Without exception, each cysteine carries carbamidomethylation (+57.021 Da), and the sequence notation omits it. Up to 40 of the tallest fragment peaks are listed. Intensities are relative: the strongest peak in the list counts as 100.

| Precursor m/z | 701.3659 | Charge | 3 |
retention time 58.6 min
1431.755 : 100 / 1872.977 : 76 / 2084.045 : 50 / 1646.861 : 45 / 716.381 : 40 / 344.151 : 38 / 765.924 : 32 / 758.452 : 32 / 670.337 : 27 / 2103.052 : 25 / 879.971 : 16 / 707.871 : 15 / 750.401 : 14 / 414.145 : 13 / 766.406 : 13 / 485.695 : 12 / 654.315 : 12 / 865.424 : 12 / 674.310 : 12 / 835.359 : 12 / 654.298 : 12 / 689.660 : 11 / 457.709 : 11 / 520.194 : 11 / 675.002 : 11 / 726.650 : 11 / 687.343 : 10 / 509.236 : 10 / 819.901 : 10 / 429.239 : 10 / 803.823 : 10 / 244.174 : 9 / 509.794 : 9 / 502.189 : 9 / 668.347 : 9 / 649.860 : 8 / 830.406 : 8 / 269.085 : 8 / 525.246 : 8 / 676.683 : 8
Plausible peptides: {"TQNLDVPDNSIFDIQVKR": "90%"}
Mods: none
Formula: C91H148N26O31
Theoretical neutral mass: 2101.0804 Da
Precursor mass error: -2.1 ppm
Intensity explained: 37%
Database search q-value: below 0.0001
Assignments:
PDNSIF internal	674.310
y12-NH3++	707.871
y12++	716.381
y6	758.452
y15++	879.971
y12	1431.755
y16	1872.977

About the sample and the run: The proteins were cleaved with trypsin.